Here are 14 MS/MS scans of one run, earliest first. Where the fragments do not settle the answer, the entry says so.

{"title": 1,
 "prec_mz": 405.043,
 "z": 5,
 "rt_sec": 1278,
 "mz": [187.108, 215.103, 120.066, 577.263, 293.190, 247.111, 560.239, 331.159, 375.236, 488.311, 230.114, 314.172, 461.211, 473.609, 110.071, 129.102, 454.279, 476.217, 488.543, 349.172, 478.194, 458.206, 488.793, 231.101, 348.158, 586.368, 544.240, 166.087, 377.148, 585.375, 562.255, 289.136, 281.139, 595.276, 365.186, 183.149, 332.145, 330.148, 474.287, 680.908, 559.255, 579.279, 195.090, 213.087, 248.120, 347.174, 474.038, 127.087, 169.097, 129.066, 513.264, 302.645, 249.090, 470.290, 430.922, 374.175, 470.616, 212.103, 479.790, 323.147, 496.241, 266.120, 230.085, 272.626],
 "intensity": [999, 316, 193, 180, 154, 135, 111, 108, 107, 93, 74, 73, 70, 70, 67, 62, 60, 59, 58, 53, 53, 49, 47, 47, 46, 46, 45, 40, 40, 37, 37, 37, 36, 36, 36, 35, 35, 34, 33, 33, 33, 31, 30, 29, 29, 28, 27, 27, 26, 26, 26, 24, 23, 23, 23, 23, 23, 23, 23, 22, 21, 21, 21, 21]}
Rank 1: AGHGPKLGPVTRKHPLVTR, probability 90%
Share of listed intensity explained: 14%; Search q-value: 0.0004
Ion assignments:
110.07  imm. H
129.07  b2
266.12  b3
293.19  y5++
323.15  b4
375.24  y3
454.28  y12+++
488.31  y4
585.38  y5
680.91  y12++

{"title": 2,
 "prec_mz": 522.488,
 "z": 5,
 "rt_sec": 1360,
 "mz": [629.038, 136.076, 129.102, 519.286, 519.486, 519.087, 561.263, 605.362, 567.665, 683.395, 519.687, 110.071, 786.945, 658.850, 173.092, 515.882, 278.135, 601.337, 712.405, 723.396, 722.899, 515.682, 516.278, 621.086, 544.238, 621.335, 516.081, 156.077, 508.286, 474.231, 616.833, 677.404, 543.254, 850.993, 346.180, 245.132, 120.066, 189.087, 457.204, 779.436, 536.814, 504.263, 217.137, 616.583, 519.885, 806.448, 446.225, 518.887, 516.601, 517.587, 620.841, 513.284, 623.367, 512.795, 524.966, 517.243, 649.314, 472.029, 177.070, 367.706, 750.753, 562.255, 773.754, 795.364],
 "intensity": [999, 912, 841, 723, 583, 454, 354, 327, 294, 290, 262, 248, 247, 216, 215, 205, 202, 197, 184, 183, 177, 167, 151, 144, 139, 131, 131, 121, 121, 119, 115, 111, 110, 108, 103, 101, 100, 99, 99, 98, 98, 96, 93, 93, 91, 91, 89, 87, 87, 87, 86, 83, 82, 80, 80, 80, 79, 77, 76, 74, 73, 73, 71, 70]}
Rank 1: KGSSNSYAIKKKDELERVAKSNR, probability 99%
Share of listed intensity explained: 59%; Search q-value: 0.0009
Ion assignments:
136.08  imm. Y
457.20  b5-NH3
474.23  b5
518.89  precursor-H2O^5
519.09  precursor-NH3^5
519.29  precursor-NH3^5 13C
519.49  precursor-NH3^5 13C2
519.69  precursor-NH3^5 13C3
524.97  y13+++
536.81  y9++
543.25  b6-H2O
544.24  b6-NH3
561.26  b6
567.67  y14+++
601.34  y10++
605.36  y15+++
629.04  y16+++
658.85  y11++
683.40  y17+++
712.41  y18+++
722.90  y12++
723.40  y12++ 13C
786.95  y13++
795.36  b8
850.99  y14++

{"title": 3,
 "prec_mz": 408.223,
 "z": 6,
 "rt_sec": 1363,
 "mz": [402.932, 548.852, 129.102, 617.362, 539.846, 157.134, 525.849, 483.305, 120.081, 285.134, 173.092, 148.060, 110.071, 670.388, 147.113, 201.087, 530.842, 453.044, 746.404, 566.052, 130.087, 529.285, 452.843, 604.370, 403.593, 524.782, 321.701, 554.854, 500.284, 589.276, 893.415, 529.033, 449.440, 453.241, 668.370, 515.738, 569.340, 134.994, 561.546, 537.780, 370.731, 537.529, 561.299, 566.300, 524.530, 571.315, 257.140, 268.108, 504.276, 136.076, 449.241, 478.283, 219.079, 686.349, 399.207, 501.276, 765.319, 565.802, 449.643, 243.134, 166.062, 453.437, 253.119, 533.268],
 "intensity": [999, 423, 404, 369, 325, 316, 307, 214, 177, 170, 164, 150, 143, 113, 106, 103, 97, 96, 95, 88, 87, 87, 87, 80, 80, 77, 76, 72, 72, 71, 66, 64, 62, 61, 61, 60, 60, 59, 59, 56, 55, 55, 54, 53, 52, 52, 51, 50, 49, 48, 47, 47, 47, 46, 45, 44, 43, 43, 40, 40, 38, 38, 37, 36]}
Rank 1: AIFHKYSGREGDKHTLSKKEL, probability 60%; or other, probability 40%
Ion assignments:
110.07  imm. H
120.08  imm. F
136.08  imm. Y
157.13  a2
243.13  y2-H2O
478.28  y8++
604.37  y5

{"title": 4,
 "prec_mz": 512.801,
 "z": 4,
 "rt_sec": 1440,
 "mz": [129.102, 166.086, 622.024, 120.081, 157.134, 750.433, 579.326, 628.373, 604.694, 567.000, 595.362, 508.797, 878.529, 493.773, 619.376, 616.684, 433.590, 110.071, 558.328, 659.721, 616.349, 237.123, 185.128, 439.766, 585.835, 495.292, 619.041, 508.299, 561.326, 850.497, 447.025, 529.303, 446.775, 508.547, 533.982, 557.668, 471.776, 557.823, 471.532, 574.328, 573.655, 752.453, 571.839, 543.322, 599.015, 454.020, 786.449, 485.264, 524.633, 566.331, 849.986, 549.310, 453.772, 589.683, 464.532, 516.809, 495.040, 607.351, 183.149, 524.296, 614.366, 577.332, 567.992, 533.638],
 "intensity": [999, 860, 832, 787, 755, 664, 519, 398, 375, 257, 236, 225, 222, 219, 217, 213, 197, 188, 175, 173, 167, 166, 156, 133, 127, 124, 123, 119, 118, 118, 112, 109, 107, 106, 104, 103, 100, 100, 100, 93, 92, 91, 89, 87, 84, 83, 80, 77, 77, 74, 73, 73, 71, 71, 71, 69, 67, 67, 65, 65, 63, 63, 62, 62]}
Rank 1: ALKHRQGKNHKMRIIAF, probability 99%
Share of listed intensity explained: 61%; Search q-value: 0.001
Ion assignments:
110.07  imm. H
120.08  imm. F
157.13  a2
166.09  y1
185.13  b2
237.12  y2
433.59  b11+++
439.77  y7++
495.04  y16++++
495.29  y16++++ 13C
508.30  y8++
508.55  precursor-NH3++++
508.80  b9-NH3++
529.30  b13+++
533.64  y13+++
567.00  b14+++
579.33  y14+++
585.84  b10++
604.69  b15+++
622.02  y15+++
628.37  b16+++
659.72  y16+++
750.43  y6
849.99  b14++
878.53  y7

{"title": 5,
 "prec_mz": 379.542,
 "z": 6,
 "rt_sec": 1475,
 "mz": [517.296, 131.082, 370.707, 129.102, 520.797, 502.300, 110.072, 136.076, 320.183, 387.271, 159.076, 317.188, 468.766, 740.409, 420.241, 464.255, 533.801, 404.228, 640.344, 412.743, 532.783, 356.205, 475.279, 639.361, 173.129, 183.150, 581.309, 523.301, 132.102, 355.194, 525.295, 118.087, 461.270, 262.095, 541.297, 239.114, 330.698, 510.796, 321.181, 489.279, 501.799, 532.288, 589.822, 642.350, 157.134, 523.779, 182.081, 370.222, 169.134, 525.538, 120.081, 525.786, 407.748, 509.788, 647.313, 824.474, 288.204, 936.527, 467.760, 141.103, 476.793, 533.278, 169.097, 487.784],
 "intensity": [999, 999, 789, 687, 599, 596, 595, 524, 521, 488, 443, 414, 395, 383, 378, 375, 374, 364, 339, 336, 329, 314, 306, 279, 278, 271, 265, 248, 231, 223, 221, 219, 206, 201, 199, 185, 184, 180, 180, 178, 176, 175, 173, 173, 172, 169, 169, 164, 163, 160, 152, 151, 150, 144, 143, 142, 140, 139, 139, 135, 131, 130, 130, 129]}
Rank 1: SAQEPARKKQDPPVTHDLRV, probability 90%
Share of listed intensity explained: 40%; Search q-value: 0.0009
Ion assignments:
110.07  imm. H
118.09  y1
131.08  a2
159.08  b2
320.18  y5++
370.71  y6++
387.27  y3
420.24  y7++
468.77  y8++
502.30  y4
517.30  y9++
532.29  int(PPVTH)
639.36  y5
647.31  int(PPVTHD)
740.41  y6
936.53  y8

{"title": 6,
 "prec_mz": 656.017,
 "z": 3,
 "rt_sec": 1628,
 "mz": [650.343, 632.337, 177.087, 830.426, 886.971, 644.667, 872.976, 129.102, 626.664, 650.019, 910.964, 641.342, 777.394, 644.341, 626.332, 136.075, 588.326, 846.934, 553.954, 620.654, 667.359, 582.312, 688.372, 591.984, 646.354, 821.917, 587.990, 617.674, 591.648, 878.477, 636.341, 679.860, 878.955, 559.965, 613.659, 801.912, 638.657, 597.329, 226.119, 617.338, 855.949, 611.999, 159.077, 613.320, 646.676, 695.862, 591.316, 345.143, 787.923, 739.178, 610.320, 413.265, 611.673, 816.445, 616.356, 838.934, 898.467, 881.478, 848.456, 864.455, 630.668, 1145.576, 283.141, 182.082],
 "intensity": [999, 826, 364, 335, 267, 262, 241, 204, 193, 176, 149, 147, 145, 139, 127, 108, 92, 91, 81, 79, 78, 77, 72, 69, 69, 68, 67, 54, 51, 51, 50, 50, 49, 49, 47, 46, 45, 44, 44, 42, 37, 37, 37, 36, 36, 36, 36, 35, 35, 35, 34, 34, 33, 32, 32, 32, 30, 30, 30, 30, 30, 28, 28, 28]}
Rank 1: KQRYTQSNGRRPFGISA, probability 90%
Share of listed intensity explained: 45%; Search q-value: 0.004
Ion assignments:
136.08  imm. Y
159.08  y2-H2O
177.09  y2
413.27  b3
591.32  y6
610.32  b10++
613.32  y16+++
613.66  y16+++ 13C
636.34  y12-H2O++
650.02  precursor-H2O+++
650.34  precursor-NH3+++
679.86  b11-NH3++
688.37  b11++
695.86  y13++
777.39  y14++
801.91  b13-NH3++
830.43  b14-NH3++
838.93  b14++
846.93  y15-NH3++
886.97  b15-NH3++
910.96  y16-NH3++

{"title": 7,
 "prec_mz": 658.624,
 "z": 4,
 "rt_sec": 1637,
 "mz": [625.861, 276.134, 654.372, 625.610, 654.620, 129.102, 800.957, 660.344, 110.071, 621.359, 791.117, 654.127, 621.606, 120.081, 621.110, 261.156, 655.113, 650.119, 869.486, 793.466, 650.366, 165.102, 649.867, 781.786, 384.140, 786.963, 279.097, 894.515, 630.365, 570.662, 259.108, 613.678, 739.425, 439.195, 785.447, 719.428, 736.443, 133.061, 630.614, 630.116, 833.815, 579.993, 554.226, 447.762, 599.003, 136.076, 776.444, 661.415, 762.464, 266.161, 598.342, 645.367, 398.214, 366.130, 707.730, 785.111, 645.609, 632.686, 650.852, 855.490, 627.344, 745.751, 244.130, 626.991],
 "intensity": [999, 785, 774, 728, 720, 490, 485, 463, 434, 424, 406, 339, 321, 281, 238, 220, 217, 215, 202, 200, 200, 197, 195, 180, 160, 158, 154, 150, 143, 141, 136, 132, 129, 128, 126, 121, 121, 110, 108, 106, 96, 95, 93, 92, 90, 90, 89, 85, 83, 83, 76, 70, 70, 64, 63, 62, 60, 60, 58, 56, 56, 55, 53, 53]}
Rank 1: KKVNARERIVGWYHTGPKLHKN, probability 90%
Share of listed intensity explained: 41%; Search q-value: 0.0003
Ion assignments:
110.07  imm. H
129.10  b2++
133.06  y1
136.08  imm. Y
244.13  y2-NH3
261.16  y2
398.21  y3
447.76  y8++
579.99  b14+++
613.68  b15+++
632.69  b16+++
654.13  precursor-H2O++++
654.37  precursor-NH3++++
654.62  precursor-NH3++++ 13C
707.73  b18+++
719.43  b12++
736.44  y6
776.44  y7-NH3
791.12  b20+++
793.47  y7
800.96  b13++
833.82  b21+++
869.49  b14++
894.52  y8

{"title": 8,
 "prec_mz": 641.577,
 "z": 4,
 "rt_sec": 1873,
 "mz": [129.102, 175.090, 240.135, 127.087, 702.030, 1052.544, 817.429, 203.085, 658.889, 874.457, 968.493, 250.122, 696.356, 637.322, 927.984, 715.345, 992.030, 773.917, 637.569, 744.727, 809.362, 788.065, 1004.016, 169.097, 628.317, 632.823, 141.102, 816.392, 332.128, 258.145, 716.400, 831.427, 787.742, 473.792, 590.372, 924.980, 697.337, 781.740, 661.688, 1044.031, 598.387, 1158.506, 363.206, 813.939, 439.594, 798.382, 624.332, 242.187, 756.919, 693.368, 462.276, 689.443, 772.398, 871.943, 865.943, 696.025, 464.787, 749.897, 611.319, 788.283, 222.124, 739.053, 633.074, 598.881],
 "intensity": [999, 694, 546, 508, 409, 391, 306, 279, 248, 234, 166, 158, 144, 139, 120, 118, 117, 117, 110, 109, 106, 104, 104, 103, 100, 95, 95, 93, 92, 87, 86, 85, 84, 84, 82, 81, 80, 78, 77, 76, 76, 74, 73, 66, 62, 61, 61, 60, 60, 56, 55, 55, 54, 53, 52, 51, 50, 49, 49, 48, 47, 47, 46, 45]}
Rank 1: AMEKPASTNSDDVRDEKVKVLKC, probability 99%
Share of listed intensity explained: 65%; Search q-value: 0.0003
Ion assignments:
141.10  int(PA-CO)
169.10  int(PA)
175.09  a2
203.09  b2
240.14  int(EK-H2O)
242.19  int(LK)
250.12  y2
258.15  int(EK)
332.13  b3
363.21  y3
439.59  y11+++
462.28  y4
464.79  y8-H2O++
473.79  y8++
590.37  y5
628.32  b6
637.32  precursor-NH3++++
637.57  precursor-NH3++++ 13C
658.89  y11++
689.44  y6
697.34  b7-H2O
702.03  y19+++
715.35  b7
716.40  y12++
744.73  y20+++
773.92  y13++
787.74  y21+++
798.38  b8-H2O
809.36  b15++
816.39  b8
817.43  y14++
831.43  y22+++
865.94  y15-NH3++
874.46  y15++
924.98  y16++
968.49  y17++
1004.02  y18++
1044.03  y19-NH3++
1052.54  y19++

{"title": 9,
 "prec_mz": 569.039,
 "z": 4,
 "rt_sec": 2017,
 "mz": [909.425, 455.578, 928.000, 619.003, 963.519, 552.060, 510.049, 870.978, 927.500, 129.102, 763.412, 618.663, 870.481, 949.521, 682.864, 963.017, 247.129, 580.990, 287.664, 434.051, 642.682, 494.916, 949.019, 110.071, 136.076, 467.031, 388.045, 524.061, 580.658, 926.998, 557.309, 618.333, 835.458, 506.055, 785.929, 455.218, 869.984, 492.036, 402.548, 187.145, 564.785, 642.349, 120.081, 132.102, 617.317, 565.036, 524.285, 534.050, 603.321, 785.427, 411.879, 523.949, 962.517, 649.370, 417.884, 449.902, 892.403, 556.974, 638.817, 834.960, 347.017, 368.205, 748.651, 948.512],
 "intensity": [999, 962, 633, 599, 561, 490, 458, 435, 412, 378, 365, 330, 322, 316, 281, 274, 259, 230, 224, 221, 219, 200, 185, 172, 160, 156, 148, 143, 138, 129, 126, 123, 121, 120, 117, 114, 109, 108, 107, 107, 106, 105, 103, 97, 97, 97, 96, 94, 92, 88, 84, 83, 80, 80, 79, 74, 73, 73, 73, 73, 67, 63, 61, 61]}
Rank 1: MRYKSQDPRNPHNDRFVL, probability 90%
Share of listed intensity explained: 28%; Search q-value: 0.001
Ion assignments:
110.07  imm. H
120.08  imm. F
132.10  y1
136.08  imm. Y
368.21  int(PRN)
455.22  b7++
455.58  y11+++
564.79  precursor-NH3++++
565.04  precursor-NH3++++ 13C
638.82  b10++
649.37  y5
682.86  y11++
763.41  y6
892.40  b7-NH3
909.43  b7

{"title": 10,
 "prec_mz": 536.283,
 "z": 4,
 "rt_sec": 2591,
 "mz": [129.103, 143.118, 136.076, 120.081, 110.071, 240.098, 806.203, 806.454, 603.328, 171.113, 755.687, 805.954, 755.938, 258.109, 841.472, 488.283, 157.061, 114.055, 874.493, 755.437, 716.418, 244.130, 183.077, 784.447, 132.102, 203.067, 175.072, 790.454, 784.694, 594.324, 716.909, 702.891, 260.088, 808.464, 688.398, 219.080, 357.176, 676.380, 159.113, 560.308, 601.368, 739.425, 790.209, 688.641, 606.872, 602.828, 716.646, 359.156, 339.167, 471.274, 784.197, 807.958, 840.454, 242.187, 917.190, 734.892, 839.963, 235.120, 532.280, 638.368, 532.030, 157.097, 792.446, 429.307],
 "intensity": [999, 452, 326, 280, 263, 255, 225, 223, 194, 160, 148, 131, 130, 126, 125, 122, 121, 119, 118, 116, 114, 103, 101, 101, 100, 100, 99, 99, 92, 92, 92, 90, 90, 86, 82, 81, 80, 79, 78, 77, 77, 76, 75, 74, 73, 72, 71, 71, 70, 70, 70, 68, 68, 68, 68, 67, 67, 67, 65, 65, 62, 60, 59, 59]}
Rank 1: KGDYPLEAVRM(ox)QHLIARE, probability 60%; or other, probability 40%
Ion assignments:
110.07  imm. H
136.08  imm. Y
488.28  y4
532.03  precursor-NH3++++
532.28  precursor-NH3++++ 13C
560.31  y14+++
601.37  y5
702.89  y12-CH4SO++
734.89  y12++
807.96  y14-CH4SO++
808.46  y14-CH4SO++ 13C
839.96  y14++

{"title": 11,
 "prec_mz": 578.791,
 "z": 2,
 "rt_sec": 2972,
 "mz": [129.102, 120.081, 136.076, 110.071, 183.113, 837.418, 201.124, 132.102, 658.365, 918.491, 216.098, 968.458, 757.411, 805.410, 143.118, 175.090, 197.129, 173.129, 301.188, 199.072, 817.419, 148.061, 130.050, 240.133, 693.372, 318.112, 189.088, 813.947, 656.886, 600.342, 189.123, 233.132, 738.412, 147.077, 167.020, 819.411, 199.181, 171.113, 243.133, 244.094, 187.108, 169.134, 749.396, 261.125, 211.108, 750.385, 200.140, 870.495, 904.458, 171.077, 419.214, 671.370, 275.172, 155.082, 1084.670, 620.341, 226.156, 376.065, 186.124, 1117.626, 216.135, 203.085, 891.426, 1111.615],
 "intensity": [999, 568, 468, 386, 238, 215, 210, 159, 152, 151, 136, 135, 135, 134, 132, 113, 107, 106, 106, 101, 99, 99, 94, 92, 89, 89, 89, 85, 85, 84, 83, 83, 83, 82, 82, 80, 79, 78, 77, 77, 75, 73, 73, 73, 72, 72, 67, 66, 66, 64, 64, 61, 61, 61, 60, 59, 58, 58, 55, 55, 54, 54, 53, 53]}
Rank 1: KPYTLM(ox)SMVA, probability 90%
Share of listed intensity explained: 17%; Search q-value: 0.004
Ion assignments:
136.08  imm. Y
171.11  y2-H2O
189.12  y2
226.16  b2
419.21  b7++
750.39  b6
819.41  b7-H2O
837.42  b7
904.46  b8-CH4SO
968.46  b8

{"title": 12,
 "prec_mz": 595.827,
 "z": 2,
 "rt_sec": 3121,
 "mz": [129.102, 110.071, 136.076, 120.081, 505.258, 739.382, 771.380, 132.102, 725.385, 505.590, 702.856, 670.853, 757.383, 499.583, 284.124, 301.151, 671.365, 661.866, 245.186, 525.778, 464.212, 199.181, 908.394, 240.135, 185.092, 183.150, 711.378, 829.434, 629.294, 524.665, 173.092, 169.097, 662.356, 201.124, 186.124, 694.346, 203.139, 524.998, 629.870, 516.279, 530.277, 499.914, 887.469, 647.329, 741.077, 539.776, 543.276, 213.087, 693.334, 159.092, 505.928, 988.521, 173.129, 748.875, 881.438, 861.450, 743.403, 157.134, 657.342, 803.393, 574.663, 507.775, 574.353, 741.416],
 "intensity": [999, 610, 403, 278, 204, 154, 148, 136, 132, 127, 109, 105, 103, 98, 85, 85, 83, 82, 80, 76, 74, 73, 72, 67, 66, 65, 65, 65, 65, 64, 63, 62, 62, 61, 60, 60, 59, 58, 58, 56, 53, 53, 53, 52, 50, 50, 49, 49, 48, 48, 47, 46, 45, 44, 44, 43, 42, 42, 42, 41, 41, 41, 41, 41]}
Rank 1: KGDIEKCLTAI, probability 90%
Share of listed intensity explained: 12%; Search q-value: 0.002
Ion assignments:
132.10  y1
169.10  b2-NH3
186.12  b2
203.14  y2
284.12  b3-NH3
301.15  b3
530.28  b10++
543.28  b5
671.37  b6
887.47  b8
988.52  b9

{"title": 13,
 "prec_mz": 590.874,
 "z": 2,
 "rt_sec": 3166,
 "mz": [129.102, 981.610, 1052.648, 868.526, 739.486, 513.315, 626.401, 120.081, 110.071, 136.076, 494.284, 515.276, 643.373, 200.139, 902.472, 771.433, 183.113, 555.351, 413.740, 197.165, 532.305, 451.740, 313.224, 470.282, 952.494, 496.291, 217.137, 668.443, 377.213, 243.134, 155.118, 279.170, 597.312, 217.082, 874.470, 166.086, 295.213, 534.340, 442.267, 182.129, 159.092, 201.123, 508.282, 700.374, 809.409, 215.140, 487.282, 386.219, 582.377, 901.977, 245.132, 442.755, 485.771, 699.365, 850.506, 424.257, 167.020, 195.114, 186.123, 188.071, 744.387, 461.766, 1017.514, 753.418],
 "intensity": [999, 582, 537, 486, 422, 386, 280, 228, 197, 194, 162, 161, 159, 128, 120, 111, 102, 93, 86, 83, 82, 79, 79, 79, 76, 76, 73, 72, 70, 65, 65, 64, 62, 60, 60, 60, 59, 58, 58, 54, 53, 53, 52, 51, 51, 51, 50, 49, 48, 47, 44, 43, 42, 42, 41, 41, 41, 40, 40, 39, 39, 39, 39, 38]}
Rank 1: KALEIIPRQL, probability 99%
Share of listed intensity explained: 43%; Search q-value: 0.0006
Ion assignments:
182.13  b2-H2O
183.11  b2-NH3
200.14  b2
243.13  y2-NH3
295.21  b3-H2O
313.22  b3
424.26  b4-H2O
442.27  b4
496.29  y4-NH3
513.32  y4
555.35  b5
626.40  y5
739.49  y6
868.53  y7
981.61  y8
1052.65  y9
Probably co-isolated: NRMLKQMLF (2+), giving y1 166.09, y2 279.17, b4 515.28, b5 643.37, b6 771.43, b7 902.47

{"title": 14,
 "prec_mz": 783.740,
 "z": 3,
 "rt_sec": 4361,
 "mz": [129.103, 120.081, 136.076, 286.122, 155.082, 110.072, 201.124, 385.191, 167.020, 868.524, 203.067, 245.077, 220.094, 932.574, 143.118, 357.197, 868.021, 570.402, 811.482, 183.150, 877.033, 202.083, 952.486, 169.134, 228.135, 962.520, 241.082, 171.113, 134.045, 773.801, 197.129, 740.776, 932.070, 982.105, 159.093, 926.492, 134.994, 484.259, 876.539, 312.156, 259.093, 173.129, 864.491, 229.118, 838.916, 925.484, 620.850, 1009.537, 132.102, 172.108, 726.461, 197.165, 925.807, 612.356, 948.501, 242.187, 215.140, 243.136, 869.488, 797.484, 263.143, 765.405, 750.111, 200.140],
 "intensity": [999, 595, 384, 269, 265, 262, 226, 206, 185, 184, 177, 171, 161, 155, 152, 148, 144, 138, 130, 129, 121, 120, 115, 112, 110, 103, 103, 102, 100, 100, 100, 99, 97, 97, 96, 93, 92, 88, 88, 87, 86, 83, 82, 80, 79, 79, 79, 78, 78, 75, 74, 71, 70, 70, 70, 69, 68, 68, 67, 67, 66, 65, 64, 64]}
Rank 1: KKISIPVDISDSDMM(ox)LNIINS, probability 80%; or KKISIPVDISDSDM(ox)MLNIINS, probability 10%
Positional isomers that this scan does not fully resolve.
Ion assignments, taking the likeliest candidate:
129.10  b2++
202.08  y2-H2O
203.07  y2-NH3
220.09  y2
312.16  int(PVD)
570.40  b5
765.41  b14++
838.92  b15++
952.49  b17++

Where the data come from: The study's record names Escherichia coli and Homo sapiens. The sample: strain: A549; material: cells. The peptides were not produced by a protease digestion step. MS instrument: Orbitrap Exploris 480 | fragmentation: HCD.